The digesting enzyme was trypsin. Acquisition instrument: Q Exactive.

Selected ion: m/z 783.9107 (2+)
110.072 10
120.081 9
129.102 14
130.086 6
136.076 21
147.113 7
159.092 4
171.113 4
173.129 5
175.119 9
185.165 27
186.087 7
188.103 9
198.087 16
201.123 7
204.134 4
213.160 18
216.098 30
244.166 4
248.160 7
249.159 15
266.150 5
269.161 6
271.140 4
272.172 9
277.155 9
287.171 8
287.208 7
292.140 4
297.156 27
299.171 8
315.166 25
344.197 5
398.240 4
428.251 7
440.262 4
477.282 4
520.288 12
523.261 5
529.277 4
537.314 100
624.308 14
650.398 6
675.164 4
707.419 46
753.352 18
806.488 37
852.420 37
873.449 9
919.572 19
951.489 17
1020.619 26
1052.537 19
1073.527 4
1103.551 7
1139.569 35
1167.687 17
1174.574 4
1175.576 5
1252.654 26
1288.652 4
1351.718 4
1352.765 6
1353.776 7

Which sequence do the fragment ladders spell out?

Precursor at m/z 783.9107 and 2+, hence neutral mass 1565.807 Da.

y ions, from the C-terminus, starting at water plus a proton (19.018):
y1 175.119: +156.101 = R
y? 523.261: +348.142 = residues not identified by this step
y? 624.308: +101.047 = T
y? 753.352: +129.044 = E
y? 852.420: +99.068 = V
y? 951.489: +99.069 = V
y? 1052.537: +101.048 = T
y? 1139.569: +87.032 = S
y? 1252.654: +113.085 = L/I
y? 1351.718: +99.064 = V
From the final y ion to the whole peptide (MH+): 215.10 = perhaps N + T, or Q + S (order unknown)

Reading the b ions from the N-terminus, with a proton (1.007) as the start:
b2 216.098: +215.091 = perhaps N + T, or Q + S (order unknown)
b3 315.166: +99.068 = V
b4 428.251: +113.085 = L/I

The steps fix {215.091}VLSTVVET{348.142}R, where a mass stands for residues that they leave open. Each L may be isoleucine.

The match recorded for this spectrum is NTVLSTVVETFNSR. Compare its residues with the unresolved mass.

Gap 215.091 -> NT (215.091)
Gap 348.142 -> FNS (348.143)
Peptide mass: 1565.805 Da (calculated).

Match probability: 0.99
Peak annotations:
  120.081 imm. F
  175.119 y1
  188.103 a2
  198.087 b2-H2O
  216.098 b2
  287.171 a3
  297.156 b3-H2O
  315.166 b3
  428.251 b4
  523.261 y4
  624.308 y5
  753.352 y6
  852.420 y7
  951.489 y8
  1052.537 y9
  1139.569 y10
  1252.654 y11
  1288.652 b12-NH3
  1351.718 y12
Probably co-isolated: VLGQFTLVGIPPAPR/2 at m/z 782.96, with b2 213.160, y2 272.172, b4 398.240, y4 440.262, y5 537.314, y6 650.398, y7 707.419, y8 806.488, y9 919.572, y10 1020.619, y11 1167.687, y13 1352.765